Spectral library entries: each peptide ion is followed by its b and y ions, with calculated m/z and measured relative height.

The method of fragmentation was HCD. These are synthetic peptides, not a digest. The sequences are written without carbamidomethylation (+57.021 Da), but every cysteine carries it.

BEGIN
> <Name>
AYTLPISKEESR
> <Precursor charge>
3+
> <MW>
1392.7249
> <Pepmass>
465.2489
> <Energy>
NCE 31
[175.119,360] <y1>
[235.108,939] <b2>
[262.151,90] <y2>
[336.155,30] <b3>
[368.185,40] <y6 2+>
[391.194,30] <y3>
[424.727,40] <y7 2+>
[449.239,60] <b4>
[473.254,999] <y8 2+>
[520.236,80] <y4>
[529.796,90] <y9 2+>
[580.320,90] <y10 2+>
[648.331,70] <y5>
[661.851,50] <y11 2+>
[735.363,280] <y6>
[746.408,40] <b7>
[848.447,60] <y7>
[945.500,260] <y8>
END

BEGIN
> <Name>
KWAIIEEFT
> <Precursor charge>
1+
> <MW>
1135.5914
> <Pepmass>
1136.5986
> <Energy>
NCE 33
[120.066,40] <y1>
[267.134,80] <y2>
[315.182,170] <b2>
[386.219,400] <b3>
[499.303,999] <b4>
[525.219,10] <y4>
[612.387,579] <b5>
[638.303,30] <y5>
[741.429,340] <b6>
[751.387,20] <y6>
[870.472,450] <b7>
[1008.504,20] <y8>
[1017.540,280] <b8>
END

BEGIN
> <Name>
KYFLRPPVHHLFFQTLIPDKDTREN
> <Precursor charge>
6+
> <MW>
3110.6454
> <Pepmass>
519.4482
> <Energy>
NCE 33
[133.061,20] <y1>
[292.166,10] <b2>
[325.489,50] <y8 3+>
[381.691,70] <y6 2+>
[425.908,60] <b10 3+>
[439.204,70] <y7 2+>
[463.603,80] <b11 3+>
[487.731,999] <y8 2+>
[512.626,120] <b12 3+>
[519.252,160] <y4>
[544.273,180] <y9 2+>
[552.318,40] <b4>
[561.649,60] <b13 3+>
[569.830,50] <b9 2+>
[600.815,20] <y10 2+>
[604.335,70] <b14 3+>
[634.279,100] <y5>
[638.018,20] <b15 3+>
[638.359,140] <b10 2+>
[651.338,30] <y11 2+>
[694.901,80] <b11 2+>
[762.374,70] <y6>
[768.435,70] <b12 2+>
[841.970,60] <b13 2+>
[877.401,60] <y7>
[905.999,20] <b14 2+>
[974.454,40] <y8>
END

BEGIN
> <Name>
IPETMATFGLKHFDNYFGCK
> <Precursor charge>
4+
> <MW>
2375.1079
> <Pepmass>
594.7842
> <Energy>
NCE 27
[147.113,60] <y1>
[211.144,80] <b2>
[256.120,20] <y4 2+>
[307.143,40] <y2>
[337.652,30] <y5 2+>
[364.165,170] <y3>
[441.234,10] <b4>
[495.903,20] <y12 3+>
[511.233,290] <y4>
[525.721,30] <y8 2+>
[544.926,110] <y13 3+>
[568.280,40] <b15 3+>
[572.275,50] <b5>
[578.608,60] <y14 3+>
[594.251,90] <y9 2+>
[602.287,30] <y15 3+>
[643.312,70] <b6>
[645.968,20] <y16 3+>
[658.298,50] <y10 2+>
[663.847,10] <b12 2+>
[674.297,100] <y5>
[679.650,100] <y17 3+>
[714.840,30] <y11 2+>
[722.664,110] <y18 3+>
[743.351,330] <y12 2+>
[744.008,30] <b19 3+>
[744.360,170] <b7>
[755.015,999] <y19 3+>
[788.340,110] <y6>
[816.885,230] <y13 2+>
[851.917,30] <b15 2+>
[867.409,140] <y14 2+>
[902.927,110] <y15 2+>
[948.450,20] <b9>
[968.448,80] <y16 2+>
[1018.971,190] <y17 2+>
[1050.435,50] <y8>
[1083.493,60] <y18 2+>
[1187.494,40] <y9>
END

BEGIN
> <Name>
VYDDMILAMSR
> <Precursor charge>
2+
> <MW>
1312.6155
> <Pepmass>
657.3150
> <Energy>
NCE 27
[175.119,30] <y1>
[262.151,80] <y2>
[263.139,220] <b2>
[378.166,80] <b3>
[393.191,120] <y3>
[464.229,310] <y4>
[493.193,90] <b4>
[577.313,569] <y5>
[607.781,20] <y10 2+>
[624.233,80] <b5>
[690.397,350] <y6>
[737.317,60] <b6>
[821.437,180] <y7>
[936.464,240] <y8>
[1051.491,999] <y9>
[1052.479,260] <b9>
[1214.554,200] <y10>
END

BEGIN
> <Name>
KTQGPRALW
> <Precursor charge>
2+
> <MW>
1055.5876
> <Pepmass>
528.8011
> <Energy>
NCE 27
[205.097,210] <y1>
[230.150,140] <b2>
[318.181,50] <y2>
[334.696,10] <b6 2+>
[358.208,60] <b3>
[370.214,30] <b7 2+>
[414.230,30] <y7 2+>
[415.230,20] <b4>
[426.756,460] <b8 2+>
[464.754,50] <y8 2+>
[512.283,10] <b5>
[642.372,140] <y5>
[668.384,30] <b6>
[699.394,500] <y6>
[739.421,30] <b7>
[827.452,629] <y7>
[852.505,160] <b8>
[928.500,999] <y8>
END

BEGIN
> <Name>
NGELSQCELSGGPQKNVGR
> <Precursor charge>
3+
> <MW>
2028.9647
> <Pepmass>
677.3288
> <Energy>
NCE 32
[172.072,330] <b2>
[175.119,130] <y1>
[232.140,110] <y2>
[301.114,519] <b3>
[331.209,40] <y3>
[445.252,150] <y4>
[456.754,60] <y9 2+>
[500.270,140] <y10 2+>
[556.812,140] <y11 2+>
[573.347,80] <y5>
[621.333,140] <y12 2+>
[701.349,480] <y13 2+>
[765.378,200] <y14 2+>
[798.458,120] <y7>
[808.894,999] <y15 2+>
[855.480,110] <y8>
[865.436,350] <y16 2+>
[912.501,260] <y9>
[929.957,90] <y17 2+>
[999.533,430] <y10>
[1112.617,140] <y11>
[1241.660,110] <y12>
[1401.690,90] <y13>
END

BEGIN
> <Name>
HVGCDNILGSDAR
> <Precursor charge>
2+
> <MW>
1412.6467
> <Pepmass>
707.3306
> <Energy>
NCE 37
[175.119,220] <y1>
[237.135,579] <b2>
[246.156,999] <y2>
[294.156,30] <b3>
[361.183,10] <y3>
[505.237,140] <y5>
[569.214,40] <b5>
[618.321,150] <y6>
[683.257,30] <b6>
[731.405,60] <y7>
[796.341,60] <b7>
[845.448,270] <y8>
[909.425,20] <b8>
[960.474,70] <y9>
[1120.505,70] <y10>
[1168.505,10] <b11>
[1177.527,729] <y11>
[1276.595,200] <y12>
END

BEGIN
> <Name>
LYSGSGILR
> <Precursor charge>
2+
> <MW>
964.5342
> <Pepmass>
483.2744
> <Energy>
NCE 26
[175.119,20] <y1>
[277.155,200] <b2>
[364.187,30] <b3>
[426.732,30] <y8 2+>
[458.309,30] <y4>
[545.341,30] <y5>
[602.362,110] <y6>
[689.394,999] <y7>
[852.457,210] <y8>
END

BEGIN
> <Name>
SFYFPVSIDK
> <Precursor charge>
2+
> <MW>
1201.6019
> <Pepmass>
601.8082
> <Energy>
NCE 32
[147.113,30] <y1>
[235.108,559] <b2>
[262.140,90] <y2>
[329.692,120] <y6 2+>
[375.224,60] <y3>
[398.171,260] <b3>
[403.226,20] <y7 2+>
[462.256,240] <y4>
[561.324,40] <y5>
[658.377,999] <y6>
[805.445,380] <y7>
[968.509,380] <y8>
END

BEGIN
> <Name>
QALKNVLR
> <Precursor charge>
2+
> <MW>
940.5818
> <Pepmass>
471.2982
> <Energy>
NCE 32
[175.119,500] <y1>
[200.103,190] <b2>
[288.203,220] <y2>
[313.187,90] <b3>
[315.208,210] <y5 2+>
[371.750,140] <y6 2+>
[387.271,220] <y3>
[407.269,140] <y7 2+>
[501.314,999] <y4>
[629.409,709] <y5>
[654.393,10] <b6>
[742.493,679] <y6>
[767.477,10] <b7>
[813.531,140] <y7>
END